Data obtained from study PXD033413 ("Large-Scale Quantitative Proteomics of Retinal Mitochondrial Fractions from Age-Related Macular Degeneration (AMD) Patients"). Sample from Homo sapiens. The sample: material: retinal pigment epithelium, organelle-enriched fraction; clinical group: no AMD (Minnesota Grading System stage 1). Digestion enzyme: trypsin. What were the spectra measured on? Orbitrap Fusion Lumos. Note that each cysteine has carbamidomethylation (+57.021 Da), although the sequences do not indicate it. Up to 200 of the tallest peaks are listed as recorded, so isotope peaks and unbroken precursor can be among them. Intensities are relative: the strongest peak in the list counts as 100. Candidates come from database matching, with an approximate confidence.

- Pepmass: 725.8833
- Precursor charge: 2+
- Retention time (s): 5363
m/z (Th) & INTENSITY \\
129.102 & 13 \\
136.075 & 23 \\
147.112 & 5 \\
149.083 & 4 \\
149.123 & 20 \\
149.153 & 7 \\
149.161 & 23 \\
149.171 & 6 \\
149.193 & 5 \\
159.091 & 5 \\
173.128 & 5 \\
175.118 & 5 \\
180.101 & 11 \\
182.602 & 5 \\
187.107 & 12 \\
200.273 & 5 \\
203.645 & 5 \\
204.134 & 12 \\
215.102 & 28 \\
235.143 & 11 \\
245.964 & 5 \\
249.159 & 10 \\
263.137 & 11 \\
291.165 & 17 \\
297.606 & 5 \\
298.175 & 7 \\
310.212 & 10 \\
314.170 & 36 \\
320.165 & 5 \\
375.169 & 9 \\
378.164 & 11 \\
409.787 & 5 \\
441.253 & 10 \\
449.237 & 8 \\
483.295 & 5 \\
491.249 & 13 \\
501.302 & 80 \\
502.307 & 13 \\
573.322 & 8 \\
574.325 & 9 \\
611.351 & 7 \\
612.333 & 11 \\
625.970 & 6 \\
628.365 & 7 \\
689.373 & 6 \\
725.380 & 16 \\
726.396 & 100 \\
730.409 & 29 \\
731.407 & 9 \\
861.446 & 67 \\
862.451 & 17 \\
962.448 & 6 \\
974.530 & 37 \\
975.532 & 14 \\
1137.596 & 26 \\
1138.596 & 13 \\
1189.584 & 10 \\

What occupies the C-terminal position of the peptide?
Lysine, symbol K.

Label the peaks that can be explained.
147.112 -> y1 | 204.134 -> y2 | 291.165 -> y3 | 501.302 -> y5 | 730.409 -> y7 | 861.446 -> y8 | 974.530 -> y9 | 1137.596 -> y10 | 215.102 -> b2 | 314.170 -> b3 | 129.102 -> y1-H2O | 483.295 -> y5-H2O | 611.351 -> y6-H2O | 612.333 -> y6-NH3 | 187.107 -> a2 | 235.143 -> internal VY-CO | 263.137 -> internal VY | 298.175 -> internal PLS | 378.164 -> internal DVY | 491.249 -> internal DVYI | 136.075 -> immonium Y | 502.307 -> y5 isotope | 731.407 -> y7 isotope | 862.451 -> y8 isotope | 975.532 -> y9 isotope | 1138.596 -> y10 isotope

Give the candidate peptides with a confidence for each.
VDVYIMTQPLSGK
How sure: high, 99%

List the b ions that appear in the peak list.
b2 and b3.

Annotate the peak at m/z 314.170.
What appears at m/z 314.170 is b3, namely the first 3 residues (VDV), charge 1+.

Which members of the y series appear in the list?
y1, y2, y3, y5, y7, y8, y9 and y10.